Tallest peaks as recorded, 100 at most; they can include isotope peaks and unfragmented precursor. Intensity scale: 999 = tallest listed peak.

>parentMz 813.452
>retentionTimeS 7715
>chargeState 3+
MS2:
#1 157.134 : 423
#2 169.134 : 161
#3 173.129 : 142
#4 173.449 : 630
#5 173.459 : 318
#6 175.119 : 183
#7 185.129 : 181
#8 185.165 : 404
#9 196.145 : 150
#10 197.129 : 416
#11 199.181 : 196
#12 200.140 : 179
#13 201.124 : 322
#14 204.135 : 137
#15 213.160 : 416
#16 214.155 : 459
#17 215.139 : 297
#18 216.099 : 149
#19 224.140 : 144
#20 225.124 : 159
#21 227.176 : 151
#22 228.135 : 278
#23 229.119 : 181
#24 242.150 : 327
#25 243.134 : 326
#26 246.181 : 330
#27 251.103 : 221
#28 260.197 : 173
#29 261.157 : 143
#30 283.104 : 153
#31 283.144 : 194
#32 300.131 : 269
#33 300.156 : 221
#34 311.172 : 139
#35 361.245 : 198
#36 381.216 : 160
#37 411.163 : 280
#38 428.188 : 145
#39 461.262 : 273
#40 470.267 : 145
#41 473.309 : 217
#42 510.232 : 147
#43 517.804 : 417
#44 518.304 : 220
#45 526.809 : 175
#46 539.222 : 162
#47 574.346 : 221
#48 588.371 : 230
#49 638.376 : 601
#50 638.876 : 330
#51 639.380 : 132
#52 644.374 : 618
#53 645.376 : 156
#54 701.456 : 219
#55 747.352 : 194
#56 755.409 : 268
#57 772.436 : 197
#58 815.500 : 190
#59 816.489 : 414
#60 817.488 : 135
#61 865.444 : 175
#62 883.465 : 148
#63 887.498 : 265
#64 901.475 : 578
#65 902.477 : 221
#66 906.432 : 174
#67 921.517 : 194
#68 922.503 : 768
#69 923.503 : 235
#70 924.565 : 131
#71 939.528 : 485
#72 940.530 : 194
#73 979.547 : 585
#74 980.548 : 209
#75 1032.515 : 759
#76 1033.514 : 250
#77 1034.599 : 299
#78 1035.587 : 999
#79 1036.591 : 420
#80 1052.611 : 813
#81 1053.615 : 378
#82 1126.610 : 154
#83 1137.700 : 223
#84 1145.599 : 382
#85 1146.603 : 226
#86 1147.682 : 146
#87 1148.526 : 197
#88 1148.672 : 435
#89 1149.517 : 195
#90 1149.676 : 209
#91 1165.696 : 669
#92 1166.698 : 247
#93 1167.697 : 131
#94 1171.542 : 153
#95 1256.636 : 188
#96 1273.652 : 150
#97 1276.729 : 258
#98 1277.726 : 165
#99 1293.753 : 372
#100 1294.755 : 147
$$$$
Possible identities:
1. QLEGLRLELIQLMEQGNQVVK [99%]
PTMs: none
Share of listed intensity explained: 64%
Cleavages seen: 12 of 20
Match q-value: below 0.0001
Source protein: Autotransporter beta-domain protein (HMPREF0397_0697, D5RBW2)
Protein positions: 76-96
Organism: Fusobacterium nucleatum
Measured neutral mass: 2437.334 Da
Ion assignments: 1035.587 b9-NH3, 1052.611 b9, 922.503 b8-NH3, 1032.515 y9, 1165.696 b10, 644.374 y6, 638.376 b11-H2O(2+), 901.475 y8, 939.528 b8, 214.155 a2, 1148.672 b10-NH3, 1036.591 b9-NH3 iso1, 517.804 b9-H2O(2+), 1145.599 y10, 1053.615 b9 iso1, 1293.753 b11, 246.181 y2, 638.876 b11-H2O(2+) iso1, 242.150 b2, 243.134 internal LE, 215.139 internal LE-CO, 228.135 internal QV, 461.262 b8-H2O(2+), 300.131 internal QGN, 755.409 y7-NH3, 1276.729 b11-NH3, 1033.514 y9 iso1, 1166.698 b10 iso1, 923.503 b8-NH3 iso1, 1146.603 y10 iso1, 1137.700 a10, 902.477 y8 iso1, 574.346 b10-H2O(2+), 300.156 internal LEG, 518.304 b9-H2O(2+) iso1, 473.309 y4, 1149.676 b10-NH3 iso1, 772.436 y7, 199.181 internal LI-CO, 921.517 b8-H2O, 940.530 b8 iso1, 1256.636 y11-NH3, 200.140 internal QV-CO, 526.809 b9(2+), 1277.726 b11-NH3 iso1, 225.124 b2-NH3, 645.376 y6 iso1, 227.176 internal LI, 1273.652 y11, 883.465 y8-H2O, 1294.755 b11 iso1, 1147.682 b10-H2O, 470.267 b8(2+), 428.188 internal QGNQ, 224.140 b2-H2O, 173.129 y3(2+), 639.380 b11-H2O(2+) iso2, 1167.697 b10 iso2

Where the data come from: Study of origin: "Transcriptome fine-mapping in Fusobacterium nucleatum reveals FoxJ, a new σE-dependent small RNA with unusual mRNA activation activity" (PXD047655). The sample under study is from Fusobacterium nucleatum subsp. nucleatum ATCC 23726. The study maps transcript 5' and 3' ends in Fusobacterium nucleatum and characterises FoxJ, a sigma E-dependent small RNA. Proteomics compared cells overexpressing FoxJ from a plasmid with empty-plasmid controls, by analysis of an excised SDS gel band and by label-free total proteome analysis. Conditions of this sample: strain: ATCC 23726; material: cells; genome: NZ_CP028109.1. Digestion was done with trypsin. Precursors were fragmented using HCD; instrument: Orbitrap Fusion.